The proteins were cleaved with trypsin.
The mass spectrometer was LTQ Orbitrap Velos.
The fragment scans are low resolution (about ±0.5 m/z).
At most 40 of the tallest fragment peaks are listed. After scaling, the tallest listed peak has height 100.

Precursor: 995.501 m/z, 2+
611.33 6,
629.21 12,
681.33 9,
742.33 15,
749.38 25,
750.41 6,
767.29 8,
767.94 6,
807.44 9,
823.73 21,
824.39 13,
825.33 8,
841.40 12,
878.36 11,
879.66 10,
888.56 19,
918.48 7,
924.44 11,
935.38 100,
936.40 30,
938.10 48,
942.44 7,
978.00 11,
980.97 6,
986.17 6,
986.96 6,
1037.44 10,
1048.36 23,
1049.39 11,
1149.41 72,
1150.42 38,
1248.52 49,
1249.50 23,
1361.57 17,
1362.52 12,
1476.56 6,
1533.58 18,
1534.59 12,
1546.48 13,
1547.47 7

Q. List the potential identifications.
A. DVELGDIVTIGEC[+45.9877]RPLSK [confident]

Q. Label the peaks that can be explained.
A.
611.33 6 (b6-H2O),
629.21 12 (b6),
681.33 9 (y12²⁺),
742.33 15 (b7),
749.38 25 (y6),
750.41 6 (y6 iso1),
767.29 8 (y14²⁺),
767.94 6 (unassigned),
807.44 9 (unassigned),
823.73 21 (unassigned),
824.39 13 (y15²⁺ or b8-NH3),
825.33 8 (unassigned),
841.40 12 (b8),
878.36 11 (y7),
879.66 10 (unassigned),
888.56 19 (y16²⁺),
918.48 7 (y8-NH3),
924.44 11 (b9-H2O),
935.38 100 (y8),
936.40 30 (y8 iso1),
938.10 48 (y17²⁺),
942.44 7 (b9),
978.00 11 (unassigned),
980.97 6 (unassigned),
986.17 6 (unassigned),
986.96 6 (unassigned),
1037.44 10 (b10-H2O),
1048.36 23 (y9),
1049.39 11 (y9 iso1),
1149.41 72 (y10),
1150.42 38 (y10 iso1),
1248.52 49 (y11),
1249.50 23 (y11 iso1),
1361.57 17 (y12),
1362.52 12 (y12 iso1),
1476.56 6 (y13),
1533.58 18 (y14),
1534.59 12 (y14 iso1),
1546.48 13 (b14),
1547.47 7 (b14 iso1)

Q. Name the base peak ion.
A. The signal at m/z 935.38 is annotated y8: the last 8 residues (GECRPLSK), charge 1+.

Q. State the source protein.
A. Small ribosomal subunit protein uS17 (BEMITA_LOCUS10276, A0A9P0G110), residues 113 to 130.

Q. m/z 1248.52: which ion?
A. It is y11 at m/z 1248.52: the last 11 residues (VTIGECRPLSK), charge 1+.